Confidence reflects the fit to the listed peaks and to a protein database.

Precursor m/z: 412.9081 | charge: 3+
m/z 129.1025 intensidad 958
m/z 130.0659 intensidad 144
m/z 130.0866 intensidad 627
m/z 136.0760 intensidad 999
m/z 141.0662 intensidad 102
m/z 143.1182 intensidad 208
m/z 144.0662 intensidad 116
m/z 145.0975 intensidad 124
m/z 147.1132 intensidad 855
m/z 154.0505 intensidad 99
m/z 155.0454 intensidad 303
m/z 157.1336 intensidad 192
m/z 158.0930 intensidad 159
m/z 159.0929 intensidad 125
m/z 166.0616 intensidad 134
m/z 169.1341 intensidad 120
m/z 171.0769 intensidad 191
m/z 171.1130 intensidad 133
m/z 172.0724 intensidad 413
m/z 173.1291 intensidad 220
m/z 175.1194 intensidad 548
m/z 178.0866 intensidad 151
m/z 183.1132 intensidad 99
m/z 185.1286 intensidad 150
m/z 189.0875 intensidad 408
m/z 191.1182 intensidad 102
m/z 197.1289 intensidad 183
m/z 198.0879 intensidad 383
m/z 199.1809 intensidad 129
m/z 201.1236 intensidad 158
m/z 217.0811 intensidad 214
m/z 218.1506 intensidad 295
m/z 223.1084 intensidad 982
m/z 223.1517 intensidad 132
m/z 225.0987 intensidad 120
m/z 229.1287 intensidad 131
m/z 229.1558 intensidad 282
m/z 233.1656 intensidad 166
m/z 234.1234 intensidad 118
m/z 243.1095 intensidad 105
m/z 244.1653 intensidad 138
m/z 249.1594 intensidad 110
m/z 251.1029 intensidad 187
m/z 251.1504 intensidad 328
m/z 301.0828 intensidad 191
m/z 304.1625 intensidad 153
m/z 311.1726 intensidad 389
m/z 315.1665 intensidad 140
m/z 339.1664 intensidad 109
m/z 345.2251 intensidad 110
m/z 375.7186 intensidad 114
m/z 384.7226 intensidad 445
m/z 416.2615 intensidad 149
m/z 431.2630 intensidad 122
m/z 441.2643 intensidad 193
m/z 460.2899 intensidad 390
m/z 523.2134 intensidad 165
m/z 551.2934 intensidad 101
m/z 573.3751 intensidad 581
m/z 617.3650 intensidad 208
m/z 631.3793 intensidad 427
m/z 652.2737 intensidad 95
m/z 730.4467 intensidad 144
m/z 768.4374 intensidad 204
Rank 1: GNALLHSINVAK
Estimated confidence: 99%
PTMs: none
Precursor mass error: +3.1 ppm
Matched intensity: 34%
Stretches of unproven order: G1-N2, S7-I8, N9-V10
Annotated peaks:
- y1 +K, 147.1132
- y2 +A, 218.1506
- y4 +NV, 431.2630
- y6 +SI, 631.3793
- y7 +H, 768.4374
- y7++, 384.7226
- y8++ +L, 441.2643
- b2 +GN, 172.0724
- b3 +A, 243.1095
- y1-H2O, 129.1025
- y1-NH3, 130.0866
- y2-NH3, 201.1236
- y7-H2O++, 375.7186
- b2-NH3, 155.0454
- b3-H2O, 225.0987
- b4-NH3, 339.1664
- internal SIN, 315.1665

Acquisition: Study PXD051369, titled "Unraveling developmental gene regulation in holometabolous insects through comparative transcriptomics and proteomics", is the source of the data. Taxon: Bombyx mori. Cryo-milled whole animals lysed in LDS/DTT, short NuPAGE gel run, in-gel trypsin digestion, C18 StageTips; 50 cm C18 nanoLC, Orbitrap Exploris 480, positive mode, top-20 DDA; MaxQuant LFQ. The sample: material: whole animal; time: pupa, day 3 post-pupation; stage: pupa. The digest was prepared with trypsin. Setup: Orbitrap Exploris 480, HCD.